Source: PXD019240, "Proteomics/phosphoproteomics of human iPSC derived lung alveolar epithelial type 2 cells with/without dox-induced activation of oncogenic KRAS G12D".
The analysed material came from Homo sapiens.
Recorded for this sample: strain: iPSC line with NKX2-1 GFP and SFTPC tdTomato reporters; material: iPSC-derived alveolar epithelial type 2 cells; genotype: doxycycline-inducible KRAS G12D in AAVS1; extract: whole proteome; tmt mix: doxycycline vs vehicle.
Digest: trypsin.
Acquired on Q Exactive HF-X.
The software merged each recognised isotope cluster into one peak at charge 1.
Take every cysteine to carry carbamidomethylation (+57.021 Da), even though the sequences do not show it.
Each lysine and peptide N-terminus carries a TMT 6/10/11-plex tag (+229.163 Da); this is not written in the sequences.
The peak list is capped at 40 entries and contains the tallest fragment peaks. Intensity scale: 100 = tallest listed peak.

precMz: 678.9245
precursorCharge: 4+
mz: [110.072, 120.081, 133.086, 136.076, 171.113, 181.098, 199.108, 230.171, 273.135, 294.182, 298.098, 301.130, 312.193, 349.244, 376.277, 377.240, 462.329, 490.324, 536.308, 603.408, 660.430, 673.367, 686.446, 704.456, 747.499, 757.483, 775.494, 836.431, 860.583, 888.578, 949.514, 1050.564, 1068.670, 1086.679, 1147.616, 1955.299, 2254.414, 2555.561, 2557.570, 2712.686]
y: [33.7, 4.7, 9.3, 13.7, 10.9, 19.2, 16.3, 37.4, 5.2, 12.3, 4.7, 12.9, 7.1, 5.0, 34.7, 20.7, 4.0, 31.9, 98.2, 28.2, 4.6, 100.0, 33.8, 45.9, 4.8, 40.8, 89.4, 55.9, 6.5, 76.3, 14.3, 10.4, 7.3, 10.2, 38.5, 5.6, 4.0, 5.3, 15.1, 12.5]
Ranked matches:
1. QTPSDFLKQIIGRPVVVK: 60%
2. none of these: 40%
Interpreted peaks: 230.171 (whole tag), 376.277 (y1), 603.408 (y12³⁺), 2712.686 (parent), 1955.299 (y13), 120.081 (imm. F), 2254.414 (y16)